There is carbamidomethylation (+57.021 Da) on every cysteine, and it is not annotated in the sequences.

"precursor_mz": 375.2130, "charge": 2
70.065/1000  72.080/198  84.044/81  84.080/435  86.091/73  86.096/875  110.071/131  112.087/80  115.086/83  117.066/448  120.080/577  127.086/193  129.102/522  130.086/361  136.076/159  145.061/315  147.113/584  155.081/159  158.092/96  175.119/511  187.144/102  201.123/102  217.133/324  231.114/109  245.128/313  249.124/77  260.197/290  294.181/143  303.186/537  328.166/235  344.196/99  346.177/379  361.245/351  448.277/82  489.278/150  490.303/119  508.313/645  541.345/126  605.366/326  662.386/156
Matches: {"SGPFTLK": "99%"}
Mods: none
Chemical formula: C35H56N8O10
Mass error: -0.7 ppm
Matched intensity: 82%
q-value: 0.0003
From protein: DnaK family protein (TGME49_219310, A0A125YW69)
Position in protein: 466-472
Protein's organism: Toxoplasma gondii
Order not fixed by the main ion series: none
Peaks accounted for: {"147.113": "y1 +K", "260.197": "y2 +L", "361.245": "y3 +T", "508.313": "y4 +F", "605.366": "y5 +P", "303.186": "y5(2+)", "662.386": "y6 +G", "145.061": "b2 +SG", "129.102": "y1-H2O", "130.086": "y1-NH3", "490.303": "y4-H2O", "294.181": "y5-H2O(2+)", "117.066": "a2", "127.086": "int. GP-CO", "155.081": "int. GP", "217.133": "int. PF-CO", "231.114": "int. FT-H2O", "245.128": "int. PF", "249.124": "int. FT", "328.166": "int. PFT-H2O", "346.177": "int. PFT", "70.065": "imm P", "84.080": "imm K-NH3", "86.096": "imm L/I", "120.080": "imm F"}

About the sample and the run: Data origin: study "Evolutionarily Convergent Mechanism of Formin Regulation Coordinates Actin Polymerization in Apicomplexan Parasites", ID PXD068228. Material from Toxoplasma gondii ME49 was analysed. Digested with trypsin. Analysis was carried out on Orbitrap Eclipse.